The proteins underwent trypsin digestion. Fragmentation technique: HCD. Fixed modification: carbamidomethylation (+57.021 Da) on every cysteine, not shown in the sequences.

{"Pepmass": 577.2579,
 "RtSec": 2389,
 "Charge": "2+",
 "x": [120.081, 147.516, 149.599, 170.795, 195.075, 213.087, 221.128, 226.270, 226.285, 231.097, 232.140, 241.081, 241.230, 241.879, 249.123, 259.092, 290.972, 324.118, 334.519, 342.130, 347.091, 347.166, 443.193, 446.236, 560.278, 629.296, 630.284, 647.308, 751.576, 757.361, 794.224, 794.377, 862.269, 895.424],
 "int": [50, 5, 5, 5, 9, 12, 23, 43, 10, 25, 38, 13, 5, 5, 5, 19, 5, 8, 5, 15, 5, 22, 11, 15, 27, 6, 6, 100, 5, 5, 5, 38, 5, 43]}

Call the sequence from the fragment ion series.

Neutral precursor mass: 1152.501 Da, from m/z 577.2579 at charge 2+.

y fragments, read from the C-terminus, starting with one water and one proton (19.018):
y2 232.140: +213.122 = possibly G + R, or N + V
y3 347.166: +115.026 = D
y4 446.236: +99.070 = V
y5 560.278: +114.042 = N
y6 647.308: +87.030 = S
y7 794.377: +147.069 = F
y8 895.424: +101.047 = T
Intact peptide (MH+) less the final y ion: 258.08 = a gap consistent with E + E

Partial sequence: <258.08>TFSNVD<213.122>.

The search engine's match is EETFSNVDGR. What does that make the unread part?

The gap of 258.08 is EE, calculated 258.085.
The gap of 213.122 is GR, calculated 213.123.
Peptide mass: 1152.505 Da (calculated).

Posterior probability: 99%
Interpreted peaks:
ion	m/z
y2	232.14
y3	347.17
y4	446.24
y5	560.28
y6	647.31
y7	794.38
y8	895.42
b2	259.09
y6-H2O	629.30
y6-NH3	630.28
b2-H2O	241.08
b3-H2O	342.13
a2	231.10
int TF-CO	221.13
int TF	249.12
imm. F	120.08